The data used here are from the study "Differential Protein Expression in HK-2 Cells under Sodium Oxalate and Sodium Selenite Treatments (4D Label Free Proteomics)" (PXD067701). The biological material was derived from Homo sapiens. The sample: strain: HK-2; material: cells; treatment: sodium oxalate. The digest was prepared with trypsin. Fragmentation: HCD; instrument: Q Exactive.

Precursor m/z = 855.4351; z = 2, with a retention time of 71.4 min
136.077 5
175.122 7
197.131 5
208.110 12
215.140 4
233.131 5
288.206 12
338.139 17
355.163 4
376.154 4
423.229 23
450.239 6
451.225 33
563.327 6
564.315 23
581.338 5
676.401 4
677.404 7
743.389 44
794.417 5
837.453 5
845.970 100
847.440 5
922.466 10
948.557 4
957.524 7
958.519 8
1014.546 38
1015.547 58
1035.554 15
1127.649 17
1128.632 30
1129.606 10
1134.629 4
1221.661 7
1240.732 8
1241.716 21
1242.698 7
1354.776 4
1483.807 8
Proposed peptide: QSGSESVIQEYVDLR, probability 0.90
Modified residues: none; Chemical formula: C72H116N20O28; Bonds covered: 7 of 14; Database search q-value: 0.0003; Protein's organism: Homo sapiens; Neutral mass: 1708.856 Da; Termini: one end was not made by the enzyme
Annotation: 175.12: y1; 288.21: y2; 794.42: y6; 922.47: y7; 1035.55: y8; 1134.63: y9; 1221.66: y10; 136.08: Y immonium